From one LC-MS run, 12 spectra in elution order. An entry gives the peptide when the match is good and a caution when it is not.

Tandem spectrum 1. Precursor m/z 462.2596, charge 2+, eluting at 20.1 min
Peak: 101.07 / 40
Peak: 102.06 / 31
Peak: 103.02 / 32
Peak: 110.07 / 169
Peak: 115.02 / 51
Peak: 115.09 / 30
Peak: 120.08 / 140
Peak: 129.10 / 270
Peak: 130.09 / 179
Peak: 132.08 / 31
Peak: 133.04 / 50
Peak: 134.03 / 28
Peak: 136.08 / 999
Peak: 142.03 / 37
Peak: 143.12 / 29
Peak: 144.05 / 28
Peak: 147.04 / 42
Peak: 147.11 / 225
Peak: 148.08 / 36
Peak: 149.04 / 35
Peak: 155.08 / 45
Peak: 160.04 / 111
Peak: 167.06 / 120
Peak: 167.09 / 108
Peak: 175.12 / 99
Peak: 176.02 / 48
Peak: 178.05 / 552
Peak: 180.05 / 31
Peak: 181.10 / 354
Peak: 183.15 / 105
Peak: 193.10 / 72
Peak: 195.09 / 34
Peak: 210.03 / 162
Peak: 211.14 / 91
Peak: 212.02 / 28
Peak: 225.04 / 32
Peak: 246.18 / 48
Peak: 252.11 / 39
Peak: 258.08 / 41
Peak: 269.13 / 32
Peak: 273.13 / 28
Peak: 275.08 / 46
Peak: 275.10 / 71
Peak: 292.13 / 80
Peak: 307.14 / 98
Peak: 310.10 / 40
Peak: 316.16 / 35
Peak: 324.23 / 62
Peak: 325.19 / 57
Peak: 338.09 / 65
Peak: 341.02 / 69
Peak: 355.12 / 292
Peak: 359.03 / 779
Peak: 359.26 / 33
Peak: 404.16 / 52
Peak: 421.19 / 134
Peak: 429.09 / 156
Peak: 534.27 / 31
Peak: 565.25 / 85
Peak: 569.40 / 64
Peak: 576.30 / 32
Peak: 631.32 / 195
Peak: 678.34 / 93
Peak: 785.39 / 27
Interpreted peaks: no ion series assigned
What it could be: unidentified

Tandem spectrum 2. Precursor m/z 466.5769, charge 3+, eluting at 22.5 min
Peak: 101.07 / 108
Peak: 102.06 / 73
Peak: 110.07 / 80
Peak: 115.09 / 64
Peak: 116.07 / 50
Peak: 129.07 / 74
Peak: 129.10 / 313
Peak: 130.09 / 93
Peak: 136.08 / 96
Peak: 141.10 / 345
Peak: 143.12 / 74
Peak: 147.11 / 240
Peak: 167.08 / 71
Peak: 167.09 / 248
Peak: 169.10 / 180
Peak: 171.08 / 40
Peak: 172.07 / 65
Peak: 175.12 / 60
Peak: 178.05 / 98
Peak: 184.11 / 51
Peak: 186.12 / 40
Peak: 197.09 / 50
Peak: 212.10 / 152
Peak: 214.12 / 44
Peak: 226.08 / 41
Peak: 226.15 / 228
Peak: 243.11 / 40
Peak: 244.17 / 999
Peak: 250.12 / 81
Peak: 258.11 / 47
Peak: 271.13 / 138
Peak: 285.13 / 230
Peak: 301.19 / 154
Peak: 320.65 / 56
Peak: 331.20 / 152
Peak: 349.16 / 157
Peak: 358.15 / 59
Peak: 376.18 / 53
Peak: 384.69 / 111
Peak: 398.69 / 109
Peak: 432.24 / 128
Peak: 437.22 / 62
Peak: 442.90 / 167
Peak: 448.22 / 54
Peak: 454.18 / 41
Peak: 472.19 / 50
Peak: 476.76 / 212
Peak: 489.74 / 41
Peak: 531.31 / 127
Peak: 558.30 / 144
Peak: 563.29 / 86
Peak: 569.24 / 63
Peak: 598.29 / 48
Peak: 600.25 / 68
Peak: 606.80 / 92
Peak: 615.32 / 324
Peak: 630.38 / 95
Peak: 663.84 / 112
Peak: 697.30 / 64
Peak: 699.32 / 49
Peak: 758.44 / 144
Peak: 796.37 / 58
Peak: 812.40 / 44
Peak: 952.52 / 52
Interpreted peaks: 147.11 -> y1, 244.17 -> y2, 331.20 -> y3, 432.24 -> y4, 531.31 -> y5, 630.38 -> y6, 758.44 -> y7, 952.52 -> y8, 476.76 -> y8++, 558.30 -> y9++, 615.32 -> y10++, 663.84 -> y11++, 442.90 -> y11+++, 169.10 -> b2, 320.65 -> b5++, 129.10 -> y1-H2O, 130.09 -> y1-NH3, 226.15 -> y2-H2O, 606.80 -> y10-NH3++, 141.10 -> a2, 184.11 -> internal PN-CO, 212.10 -> internal PN, 358.15 -> internal YH[Carbamidomethyl], 472.19 -> internal NYH[Carbamidomethyl], 569.24 -> internal PNYH[Carbamidomethyl], 600.25 -> internal NYH[Carbamidomethyl]Q, 697.30 -> internal PNYH[Carbamidomethyl]Q, 796.37 -> internal PNYH[Carbamidomethyl]QV, 101.07 -> Imm-Q, 110.07 -> Imm-H, 136.08 -> Imm-Y
What it could be:
#1 APNYH[Carbamidomethyl]QVVTSPK 0.90

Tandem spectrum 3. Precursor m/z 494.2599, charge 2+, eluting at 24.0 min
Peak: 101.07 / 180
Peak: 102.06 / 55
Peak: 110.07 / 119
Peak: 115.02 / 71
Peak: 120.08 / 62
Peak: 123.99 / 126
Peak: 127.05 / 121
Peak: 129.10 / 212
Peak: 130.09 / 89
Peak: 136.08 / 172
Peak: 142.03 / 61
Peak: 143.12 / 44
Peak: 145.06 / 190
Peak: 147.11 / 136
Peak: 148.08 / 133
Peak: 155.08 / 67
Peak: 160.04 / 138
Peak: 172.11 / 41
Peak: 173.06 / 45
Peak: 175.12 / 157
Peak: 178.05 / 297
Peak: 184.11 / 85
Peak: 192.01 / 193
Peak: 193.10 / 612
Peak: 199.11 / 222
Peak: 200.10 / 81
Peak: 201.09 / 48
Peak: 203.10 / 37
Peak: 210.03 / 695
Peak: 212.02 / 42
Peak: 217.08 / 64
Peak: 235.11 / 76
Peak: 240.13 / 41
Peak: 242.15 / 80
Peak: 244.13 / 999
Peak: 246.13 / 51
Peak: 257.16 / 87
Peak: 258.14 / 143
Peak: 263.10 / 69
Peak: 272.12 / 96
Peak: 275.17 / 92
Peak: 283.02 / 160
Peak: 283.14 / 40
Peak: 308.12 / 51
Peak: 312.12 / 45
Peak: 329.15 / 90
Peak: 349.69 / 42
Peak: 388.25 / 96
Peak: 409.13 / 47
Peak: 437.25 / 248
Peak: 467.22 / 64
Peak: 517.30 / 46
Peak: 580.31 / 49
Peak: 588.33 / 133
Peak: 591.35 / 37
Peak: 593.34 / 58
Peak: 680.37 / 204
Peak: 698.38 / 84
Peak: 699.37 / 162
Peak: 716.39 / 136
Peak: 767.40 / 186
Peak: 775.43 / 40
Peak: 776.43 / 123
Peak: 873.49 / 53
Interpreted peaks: 147.11 -> y1, 275.17 -> y2, 388.25 -> y3, 517.30 -> y4, 588.33 -> y5, 716.39 -> y6, 173.06 -> b1, 272.12 -> b2, 129.10 -> y1-H2O, 130.09 -> y1-NH3, 257.16 -> y2-H2O, 258.14 -> y2-NH3, 698.38 -> y6-H2O, 699.37 -> y6-NH3, 349.69 -> y6-H2O++, 145.06 -> a1, 244.13 -> a2, 329.15 -> internal QAE, 101.07 -> Imm-Q, 102.06 -> Imm-E
What it could be:
#1 [Carbamidomethyl]-DVQAELQK 0.85

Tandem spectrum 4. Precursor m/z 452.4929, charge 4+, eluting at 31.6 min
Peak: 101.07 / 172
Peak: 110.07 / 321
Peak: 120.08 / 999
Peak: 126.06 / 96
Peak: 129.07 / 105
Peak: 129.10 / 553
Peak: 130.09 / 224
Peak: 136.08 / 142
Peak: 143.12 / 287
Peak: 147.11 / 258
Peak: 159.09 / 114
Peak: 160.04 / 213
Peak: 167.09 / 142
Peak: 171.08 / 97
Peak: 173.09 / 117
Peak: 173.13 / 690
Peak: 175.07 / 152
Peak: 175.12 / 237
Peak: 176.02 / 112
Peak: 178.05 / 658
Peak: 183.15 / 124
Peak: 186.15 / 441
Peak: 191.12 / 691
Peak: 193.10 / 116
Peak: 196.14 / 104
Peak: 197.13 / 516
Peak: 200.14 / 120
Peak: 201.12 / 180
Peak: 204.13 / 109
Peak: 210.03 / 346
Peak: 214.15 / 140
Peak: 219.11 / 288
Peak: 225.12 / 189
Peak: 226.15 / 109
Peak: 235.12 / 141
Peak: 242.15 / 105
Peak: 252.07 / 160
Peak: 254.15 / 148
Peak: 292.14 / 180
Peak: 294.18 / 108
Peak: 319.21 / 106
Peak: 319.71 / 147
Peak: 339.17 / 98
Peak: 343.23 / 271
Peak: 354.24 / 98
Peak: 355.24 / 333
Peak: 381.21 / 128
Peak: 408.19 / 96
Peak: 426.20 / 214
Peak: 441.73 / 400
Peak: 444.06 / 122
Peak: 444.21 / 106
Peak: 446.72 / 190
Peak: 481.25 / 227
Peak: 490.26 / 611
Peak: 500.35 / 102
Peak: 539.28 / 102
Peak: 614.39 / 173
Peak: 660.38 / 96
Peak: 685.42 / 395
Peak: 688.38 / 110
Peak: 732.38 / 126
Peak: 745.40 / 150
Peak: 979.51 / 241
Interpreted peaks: 147.11 -> y1, 294.18 -> y2, 381.21 -> y3, 688.38 -> y5, 745.40 -> y6, 441.73 -> y7++, 979.51 -> y8, 490.26 -> y8++, 242.15 -> b2, 444.21 -> b4, 129.10 -> y1-H2O, 130.09 -> y1-NH3, 481.25 -> y8-H2O++, 225.12 -> b2-NH3, 339.17 -> b3-H2O, 426.20 -> b4-H2O, 539.28 -> b5-H2O, 101.07 -> a1, 214.15 -> a2, 292.14 -> internal PHG, 110.07 -> Imm-H, 120.08 -> Imm-F
What it could be:
#1 QLDSIATVPHGIH[Carbamidomethyl]SFK 0.70

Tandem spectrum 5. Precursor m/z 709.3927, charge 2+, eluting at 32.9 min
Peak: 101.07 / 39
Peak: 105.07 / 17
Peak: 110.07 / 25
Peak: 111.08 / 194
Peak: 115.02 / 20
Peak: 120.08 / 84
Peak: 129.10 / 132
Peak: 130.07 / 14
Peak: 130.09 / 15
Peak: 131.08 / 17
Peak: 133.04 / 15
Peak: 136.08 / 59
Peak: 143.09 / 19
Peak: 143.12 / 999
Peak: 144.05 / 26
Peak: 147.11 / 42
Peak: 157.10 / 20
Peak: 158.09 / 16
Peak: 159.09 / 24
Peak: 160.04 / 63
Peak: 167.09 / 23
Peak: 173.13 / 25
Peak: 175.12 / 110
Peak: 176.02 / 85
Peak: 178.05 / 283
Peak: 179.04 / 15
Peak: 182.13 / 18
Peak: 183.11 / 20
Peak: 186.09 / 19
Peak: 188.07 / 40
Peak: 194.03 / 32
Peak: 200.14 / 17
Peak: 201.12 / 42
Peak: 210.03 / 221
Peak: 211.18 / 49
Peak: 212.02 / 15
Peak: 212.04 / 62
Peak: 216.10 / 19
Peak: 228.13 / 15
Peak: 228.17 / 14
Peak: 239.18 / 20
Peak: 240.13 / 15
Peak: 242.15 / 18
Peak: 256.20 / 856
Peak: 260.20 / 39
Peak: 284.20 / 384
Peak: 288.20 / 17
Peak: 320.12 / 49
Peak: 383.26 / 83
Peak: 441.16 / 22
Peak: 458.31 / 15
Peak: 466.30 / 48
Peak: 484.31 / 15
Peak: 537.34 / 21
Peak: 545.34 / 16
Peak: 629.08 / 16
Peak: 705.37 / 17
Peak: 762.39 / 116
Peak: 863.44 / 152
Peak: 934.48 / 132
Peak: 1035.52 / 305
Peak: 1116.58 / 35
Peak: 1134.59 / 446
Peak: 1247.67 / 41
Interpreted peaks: 175.12 -> y1, 288.20 -> y2, 458.31 -> y4, 545.34 -> y5, 705.37 -> y6, 762.39 -> y7, 863.44 -> y8, 934.48 -> y9, 1035.52 -> y10, 1134.59 -> y11, 1247.67 -> y12, 284.20 -> b2, 383.26 -> b3, 484.31 -> b4, 158.09 -> y1-NH3, 1116.58 -> y11-H2O, 466.30 -> b4-H2O, 537.34 -> b5-H2O, 143.12 -> a1, 256.20 -> a2, 173.13 -> internal VT-CO, 183.11 -> internal VT-H2O, 201.12 -> internal VT, 133.04 -> Imm-C(cam)
What it could be:
#1 [Carbamidomethyl]-IIVTATGC[Carbamidomethyl]SGIIR 0.80

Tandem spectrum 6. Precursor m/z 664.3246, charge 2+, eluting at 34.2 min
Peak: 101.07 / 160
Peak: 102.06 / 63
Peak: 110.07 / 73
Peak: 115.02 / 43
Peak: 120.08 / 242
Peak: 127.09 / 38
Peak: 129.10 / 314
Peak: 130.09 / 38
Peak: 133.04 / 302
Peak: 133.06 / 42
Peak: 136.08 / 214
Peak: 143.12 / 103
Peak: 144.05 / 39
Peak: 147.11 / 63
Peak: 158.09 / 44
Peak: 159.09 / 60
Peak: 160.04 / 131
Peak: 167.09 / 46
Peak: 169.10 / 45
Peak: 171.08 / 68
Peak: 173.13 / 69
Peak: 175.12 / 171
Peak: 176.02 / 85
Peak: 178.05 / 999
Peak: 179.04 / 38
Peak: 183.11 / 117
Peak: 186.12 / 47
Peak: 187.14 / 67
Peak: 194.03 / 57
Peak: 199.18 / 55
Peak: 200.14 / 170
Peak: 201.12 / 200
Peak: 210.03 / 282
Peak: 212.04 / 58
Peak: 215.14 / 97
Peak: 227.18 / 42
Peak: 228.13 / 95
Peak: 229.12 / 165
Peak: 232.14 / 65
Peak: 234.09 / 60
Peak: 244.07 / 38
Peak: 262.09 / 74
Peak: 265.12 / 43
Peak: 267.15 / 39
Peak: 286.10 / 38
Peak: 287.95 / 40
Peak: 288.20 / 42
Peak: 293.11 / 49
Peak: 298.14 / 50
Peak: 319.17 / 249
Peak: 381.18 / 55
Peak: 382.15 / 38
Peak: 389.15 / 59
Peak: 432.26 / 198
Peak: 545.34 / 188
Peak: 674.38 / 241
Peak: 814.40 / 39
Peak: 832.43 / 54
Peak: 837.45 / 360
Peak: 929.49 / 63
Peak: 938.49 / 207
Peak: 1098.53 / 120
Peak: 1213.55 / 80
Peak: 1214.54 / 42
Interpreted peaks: 175.12 -> y1, 232.14 -> y2, 319.17 -> y3, 432.26 -> y4, 545.34 -> y5, 674.38 -> y6, 837.45 -> y7, 938.49 -> y8, 1098.53 -> y9, 1213.55 -> y10, 229.12 -> b2, 389.15 -> b3, 158.09 -> y1-NH3, 201.12 -> a2, 102.06 -> Imm-E, 133.04 -> Imm-C(cam), 136.08 -> Imm-Y
What it could be:
#1 LDC[Carbamidomethyl]TYELISGR as its M+1 isotope 0.99

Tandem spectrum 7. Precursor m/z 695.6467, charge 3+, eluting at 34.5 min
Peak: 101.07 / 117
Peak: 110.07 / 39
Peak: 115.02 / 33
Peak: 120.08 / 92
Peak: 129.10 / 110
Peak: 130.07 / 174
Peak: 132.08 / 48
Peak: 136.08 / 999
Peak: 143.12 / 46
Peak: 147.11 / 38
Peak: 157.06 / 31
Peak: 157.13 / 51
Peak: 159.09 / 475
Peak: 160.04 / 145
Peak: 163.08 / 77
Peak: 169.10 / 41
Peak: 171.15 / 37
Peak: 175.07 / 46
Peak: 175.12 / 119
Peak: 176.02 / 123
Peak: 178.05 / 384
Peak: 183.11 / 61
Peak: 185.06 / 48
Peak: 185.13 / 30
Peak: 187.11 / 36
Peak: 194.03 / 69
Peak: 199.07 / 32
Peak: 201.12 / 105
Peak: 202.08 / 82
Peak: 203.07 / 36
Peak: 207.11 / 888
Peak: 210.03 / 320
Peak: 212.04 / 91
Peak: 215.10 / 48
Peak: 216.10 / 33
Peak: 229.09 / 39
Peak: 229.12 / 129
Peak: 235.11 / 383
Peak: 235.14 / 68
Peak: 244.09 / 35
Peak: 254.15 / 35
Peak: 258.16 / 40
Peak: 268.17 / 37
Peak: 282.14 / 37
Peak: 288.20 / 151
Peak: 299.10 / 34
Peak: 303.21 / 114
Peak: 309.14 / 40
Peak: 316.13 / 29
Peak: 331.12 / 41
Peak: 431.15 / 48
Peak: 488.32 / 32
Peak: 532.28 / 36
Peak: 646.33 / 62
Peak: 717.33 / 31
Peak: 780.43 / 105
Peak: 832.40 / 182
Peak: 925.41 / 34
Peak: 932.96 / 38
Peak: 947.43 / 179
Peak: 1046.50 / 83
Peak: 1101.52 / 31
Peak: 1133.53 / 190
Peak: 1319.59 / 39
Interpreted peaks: 147.11 -> y1, 303.21 -> y2, 532.28 -> y4, 646.33 -> y5, 832.40 -> y6, 947.43 -> y7, 1046.50 -> y8, 1133.53 -> y9, 717.33 -> y11++, 235.11 -> b2, 129.10 -> y1-H2O, 207.11 -> a2, 169.10 -> internal SV-H2O, 175.07 -> internal DS-CO, 185.06 -> internal DS-H2O, 187.11 -> internal SV, 202.08 -> internal SN, 203.07 -> internal DS, 215.10 -> internal VD, 229.09 -> internal NN, 316.13 -> internal SNN, 431.15 -> internal DSNN, 136.08 -> Imm-Y, 159.09 -> Imm-W
What it could be:
#1 AYVDSNNWSVDWNNDRK as its M+2 isotope 0.80
#2 AYVDSN[Deamidated]NWSVDWNNDRK as its M+1 isotope 0.20
The 1 Da shift has two readings: isotope or deamidation.

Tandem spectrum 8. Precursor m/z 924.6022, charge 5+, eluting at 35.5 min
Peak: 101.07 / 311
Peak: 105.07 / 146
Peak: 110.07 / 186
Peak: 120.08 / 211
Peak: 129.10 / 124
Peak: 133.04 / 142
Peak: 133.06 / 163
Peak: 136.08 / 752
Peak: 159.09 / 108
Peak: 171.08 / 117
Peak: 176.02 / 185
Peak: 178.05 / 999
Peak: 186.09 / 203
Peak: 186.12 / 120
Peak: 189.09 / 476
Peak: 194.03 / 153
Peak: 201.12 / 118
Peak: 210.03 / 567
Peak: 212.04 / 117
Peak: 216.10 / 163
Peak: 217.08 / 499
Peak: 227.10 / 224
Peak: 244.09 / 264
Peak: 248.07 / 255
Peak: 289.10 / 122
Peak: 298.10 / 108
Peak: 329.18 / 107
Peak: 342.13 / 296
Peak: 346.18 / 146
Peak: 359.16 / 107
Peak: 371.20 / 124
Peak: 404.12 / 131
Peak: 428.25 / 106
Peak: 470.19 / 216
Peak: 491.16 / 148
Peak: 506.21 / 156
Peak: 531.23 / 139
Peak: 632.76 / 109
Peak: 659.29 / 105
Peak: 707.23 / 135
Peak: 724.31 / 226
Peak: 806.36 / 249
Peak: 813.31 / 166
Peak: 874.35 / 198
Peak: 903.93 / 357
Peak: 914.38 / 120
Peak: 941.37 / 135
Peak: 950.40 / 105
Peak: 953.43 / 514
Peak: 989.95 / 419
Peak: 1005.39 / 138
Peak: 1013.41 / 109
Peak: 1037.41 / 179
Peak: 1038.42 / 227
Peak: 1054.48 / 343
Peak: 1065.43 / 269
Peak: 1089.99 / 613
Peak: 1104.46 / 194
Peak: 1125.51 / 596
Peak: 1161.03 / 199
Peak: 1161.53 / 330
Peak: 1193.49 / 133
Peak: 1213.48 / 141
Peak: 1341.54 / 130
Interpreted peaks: 371.20 -> y3, 531.23 -> y4, 659.29 -> y5, 806.36 -> y6, 953.43 -> y7, 903.93 -> y14++, 989.95 -> y16++, 1054.48 -> y17++, 1089.99 -> y18++, 1125.51 -> y19++, 1161.03 -> y20++, 217.08 -> b2, 707.23 -> b6, 1005.39 -> b9, 1104.46 -> b10, 914.38 -> b16++, 129.10 -> y1-H2O, 189.09 -> a2, 342.13 -> internal PED, 404.12 -> internal C[Carbamidomethyl]QD, 470.19 -> internal PEDQ, 491.16 -> internal SC[Carbamidomethyl]QD, 724.31 -> internal PIHC[Carbamidomethyl]ES, 101.07 -> Imm-Q, 110.07 -> Imm-H, 120.08 -> Imm-F, 133.04 -> Imm-C(cam), 1161.53 -> y20++ iso1
What it could be:
#1 SESC[Carbamidomethyl]QDIANVPIHC[Carbamidomethyl]ESPEDQAAAEGDC[Carbamidomethyl]RPINNVFFQC[Carbamidomethyl]HSK as its M+2 isotope 0.70
#2 SESC[Carbamidomethyl]QDIANVPIHC[Carbamidomethyl]ESPEDQ[Deamidated]AAAEGDC[Carbamidomethyl]RPINNVFFQC[Carbamidomethyl]HSK as its M+1 isotope 0.15
The 1 Da shift has two readings: isotope or deamidation.

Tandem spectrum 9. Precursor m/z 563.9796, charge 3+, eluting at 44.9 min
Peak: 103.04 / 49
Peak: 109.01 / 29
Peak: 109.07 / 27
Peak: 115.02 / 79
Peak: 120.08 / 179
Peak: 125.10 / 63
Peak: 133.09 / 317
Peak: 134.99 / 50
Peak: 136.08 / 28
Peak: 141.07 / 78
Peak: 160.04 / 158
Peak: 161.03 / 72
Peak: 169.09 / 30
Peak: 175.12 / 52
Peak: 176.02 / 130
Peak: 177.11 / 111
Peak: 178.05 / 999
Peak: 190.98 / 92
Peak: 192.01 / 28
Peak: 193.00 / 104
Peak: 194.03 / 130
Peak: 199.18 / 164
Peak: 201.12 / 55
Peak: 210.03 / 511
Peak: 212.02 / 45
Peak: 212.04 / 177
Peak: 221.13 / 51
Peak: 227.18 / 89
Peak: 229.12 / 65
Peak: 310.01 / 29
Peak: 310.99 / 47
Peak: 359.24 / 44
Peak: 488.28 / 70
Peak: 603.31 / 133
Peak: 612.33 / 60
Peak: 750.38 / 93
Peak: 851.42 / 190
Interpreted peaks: 175.12 -> y1, 359.24 -> y3, 488.28 -> y4, 603.31 -> y5, 750.38 -> y6, 851.42 -> y7, 227.18 -> b2, 612.33 -> b7, 199.18 -> a2, 120.08 -> Imm-F
What it could be:
#1 LLAAGGEIITFDELAR as its M+1 isotope 0.99

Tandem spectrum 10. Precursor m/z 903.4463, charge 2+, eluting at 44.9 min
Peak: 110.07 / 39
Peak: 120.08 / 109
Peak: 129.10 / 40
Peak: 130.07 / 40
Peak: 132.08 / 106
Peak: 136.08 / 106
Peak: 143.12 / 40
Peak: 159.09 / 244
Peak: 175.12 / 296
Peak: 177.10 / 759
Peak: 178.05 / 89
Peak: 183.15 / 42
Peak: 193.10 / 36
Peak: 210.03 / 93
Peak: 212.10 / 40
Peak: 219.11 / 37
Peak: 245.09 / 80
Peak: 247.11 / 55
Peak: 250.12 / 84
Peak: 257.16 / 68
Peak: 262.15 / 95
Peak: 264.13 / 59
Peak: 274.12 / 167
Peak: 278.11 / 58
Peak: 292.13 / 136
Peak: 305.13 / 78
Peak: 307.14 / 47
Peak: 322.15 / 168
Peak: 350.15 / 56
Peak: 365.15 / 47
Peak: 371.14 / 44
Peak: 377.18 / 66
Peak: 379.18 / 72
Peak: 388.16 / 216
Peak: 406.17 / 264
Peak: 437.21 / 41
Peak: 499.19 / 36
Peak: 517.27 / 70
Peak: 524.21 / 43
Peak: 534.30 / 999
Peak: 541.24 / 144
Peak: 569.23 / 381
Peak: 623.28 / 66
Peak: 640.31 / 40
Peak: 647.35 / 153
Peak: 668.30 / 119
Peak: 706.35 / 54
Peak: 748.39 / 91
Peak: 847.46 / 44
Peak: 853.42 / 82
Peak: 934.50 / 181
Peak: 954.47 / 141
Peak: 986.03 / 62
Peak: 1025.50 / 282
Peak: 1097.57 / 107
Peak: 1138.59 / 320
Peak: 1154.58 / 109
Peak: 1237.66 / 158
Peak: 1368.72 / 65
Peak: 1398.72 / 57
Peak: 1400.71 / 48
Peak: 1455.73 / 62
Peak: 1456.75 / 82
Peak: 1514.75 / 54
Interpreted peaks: 175.12 -> y1, 534.30 -> y4, 706.35 -> y6, 853.42 -> y7, 954.47 -> y8, 1025.50 -> y9, 1138.59 -> y10, 1237.66 -> y11, 1400.71 -> y12, 292.13 -> b2, 406.17 -> b3, 569.23 -> b4, 668.30 -> b5, 257.16 -> y2-NH3, 517.27 -> y4-NH3, 274.12 -> b2-H2O, 388.16 -> b3-H2O, 177.10 -> a1, 264.13 -> a2, 541.24 -> a4, 640.31 -> a5, 250.12 -> internal NY-CO, 278.11 -> internal NY, 365.15 -> internal SNY, 377.18 -> internal NYV, 120.08 -> Imm-F, 136.08 -> Imm-Y
What it could be:
#1 [Carbamidomethyl]-FSNYVIATFGDPYVR 0.75

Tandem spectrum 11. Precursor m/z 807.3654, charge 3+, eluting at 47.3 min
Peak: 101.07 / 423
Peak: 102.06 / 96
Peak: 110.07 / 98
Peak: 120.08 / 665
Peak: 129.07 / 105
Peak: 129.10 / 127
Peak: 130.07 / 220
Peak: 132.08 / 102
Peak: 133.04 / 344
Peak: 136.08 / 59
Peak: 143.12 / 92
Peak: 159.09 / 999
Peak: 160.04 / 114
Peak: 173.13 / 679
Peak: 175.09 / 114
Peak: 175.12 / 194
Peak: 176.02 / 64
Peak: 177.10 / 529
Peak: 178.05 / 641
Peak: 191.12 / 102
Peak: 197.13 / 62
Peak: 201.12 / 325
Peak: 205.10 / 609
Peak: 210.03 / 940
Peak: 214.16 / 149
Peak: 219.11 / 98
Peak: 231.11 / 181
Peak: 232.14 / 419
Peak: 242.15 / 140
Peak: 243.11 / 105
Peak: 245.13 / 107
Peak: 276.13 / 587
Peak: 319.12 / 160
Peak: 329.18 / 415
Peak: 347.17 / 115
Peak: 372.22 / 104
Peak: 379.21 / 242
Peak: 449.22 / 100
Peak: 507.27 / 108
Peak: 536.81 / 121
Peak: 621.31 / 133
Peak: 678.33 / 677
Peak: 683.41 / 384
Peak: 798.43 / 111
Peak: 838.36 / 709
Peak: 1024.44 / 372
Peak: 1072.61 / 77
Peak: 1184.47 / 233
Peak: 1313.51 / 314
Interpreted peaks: 175.12 -> y1, 232.14 -> y2, 379.21 -> y3, 507.27 -> y4, 621.31 -> y5, 678.33 -> y6, 838.36 -> y7, 1024.44 -> y8, 1184.47 -> y9, 1313.51 -> y10, 205.10 -> b2, 276.13 -> b3, 177.10 -> a2, 129.07 -> internal AG, 173.13 -> internal SI-CO, 191.12 -> internal FA-CO, 201.12 -> internal SI, 214.16 -> internal LQ-CO, 219.11 -> internal FA, 242.15 -> internal LQ, 243.11 -> internal QN, 347.17 -> internal AFAG, 101.07 -> Imm-Q, 102.06 -> Imm-E, 120.08 -> Imm-F, 133.04 -> Imm-C(cam), 159.09 -> Imm-W
What it could be:
#1 GFAFAGLQNSIEC[Carbamidomethyl]WC[Carbamidomethyl]GNQFGR as its M+1 isotope 0.98

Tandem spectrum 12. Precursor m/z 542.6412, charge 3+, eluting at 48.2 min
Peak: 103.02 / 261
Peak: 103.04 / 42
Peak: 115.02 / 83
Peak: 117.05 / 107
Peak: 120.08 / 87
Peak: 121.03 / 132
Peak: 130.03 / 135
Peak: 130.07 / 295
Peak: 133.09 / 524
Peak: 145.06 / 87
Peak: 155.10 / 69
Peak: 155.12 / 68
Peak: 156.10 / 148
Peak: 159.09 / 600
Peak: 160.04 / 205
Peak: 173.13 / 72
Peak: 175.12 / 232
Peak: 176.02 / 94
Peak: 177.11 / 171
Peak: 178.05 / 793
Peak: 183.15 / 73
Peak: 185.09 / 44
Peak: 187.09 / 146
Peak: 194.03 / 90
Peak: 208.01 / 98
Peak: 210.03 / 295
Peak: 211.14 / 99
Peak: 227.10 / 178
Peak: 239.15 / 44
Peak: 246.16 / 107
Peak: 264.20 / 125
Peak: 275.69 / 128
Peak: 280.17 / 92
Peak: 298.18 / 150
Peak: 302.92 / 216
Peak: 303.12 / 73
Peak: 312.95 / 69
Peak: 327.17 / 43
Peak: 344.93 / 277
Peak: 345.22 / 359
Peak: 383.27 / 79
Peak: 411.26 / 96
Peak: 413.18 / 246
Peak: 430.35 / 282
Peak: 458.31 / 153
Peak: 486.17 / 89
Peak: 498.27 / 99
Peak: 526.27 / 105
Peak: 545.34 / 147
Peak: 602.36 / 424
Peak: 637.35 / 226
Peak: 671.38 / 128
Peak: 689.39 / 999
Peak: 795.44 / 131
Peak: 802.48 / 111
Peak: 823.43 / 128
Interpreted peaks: 175.12 -> y1, 246.16 -> y2, 345.22 -> y3, 458.31 -> y4, 545.34 -> y5, 602.36 -> y6, 689.39 -> y7, 802.48 -> y8, 211.14 -> b2, 298.18 -> b3, 411.26 -> b4, 637.35 -> b6, 823.43 -> b7, 671.38 -> y7-H2O, 280.17 -> b3-H2O, 183.15 -> a2, 383.27 -> a4, 795.44 -> a7, 413.18 -> internal PEW, 526.27 -> internal LPEW, 159.09 -> Imm-W
What it could be:
#1 IPSLPEWLSGSIVAR as its M+1 isotope 0.99

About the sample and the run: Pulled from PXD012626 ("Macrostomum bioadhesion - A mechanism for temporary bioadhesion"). The sample material stems from Macrostomum lignano. The sample: strain: DV1; material: adhesive footprints. Enzyme used for proteolysis: trypsin. Instrument: Q Exactive; fragmentation: HCD.